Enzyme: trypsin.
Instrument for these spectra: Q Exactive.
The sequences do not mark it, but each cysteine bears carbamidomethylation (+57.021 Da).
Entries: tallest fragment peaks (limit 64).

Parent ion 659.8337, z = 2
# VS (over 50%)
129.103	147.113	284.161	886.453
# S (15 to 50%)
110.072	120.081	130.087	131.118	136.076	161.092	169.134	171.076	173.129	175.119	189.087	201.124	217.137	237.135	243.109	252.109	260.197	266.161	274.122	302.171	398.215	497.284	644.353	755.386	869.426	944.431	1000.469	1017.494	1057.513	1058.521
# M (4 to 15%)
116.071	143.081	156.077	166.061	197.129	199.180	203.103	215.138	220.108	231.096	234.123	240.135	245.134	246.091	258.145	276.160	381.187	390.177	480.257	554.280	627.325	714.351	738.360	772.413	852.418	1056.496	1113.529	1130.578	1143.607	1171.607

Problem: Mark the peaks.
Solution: 147.113 y_1, 398.215 y_3, 497.284 y_4, 644.353 y_5, 772.413 y_6, 886.453 y_7, 1017.494 y_8, 1130.578 y_9, 189.087 b_2, 302.171 b_3, 129.103 y_1-18, 130.087 y_1-17, 266.161 y_2-18, 381.187 y_3-17, 480.257 y_4-17, 627.325 y_5-17, 755.386 y_6-17, 869.426 y_7-17, 1000.469 y_8-17, 171.076 b_2-18, 284.161 b_3-18, 161.092 a_2, 173.129 internal SL-28, 201.124 internal SL, 217.137 internal LM-28, 243.109 internal NQ, 245.134 internal LM, 246.091 internal MN, 252.109 internal NH, 390.177 internal NQF, 110.072 immonium H, 120.081 immonium F

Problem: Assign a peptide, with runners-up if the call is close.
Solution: TSLMNQFVNHK [0.99]

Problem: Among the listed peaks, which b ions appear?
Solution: b2 and b3.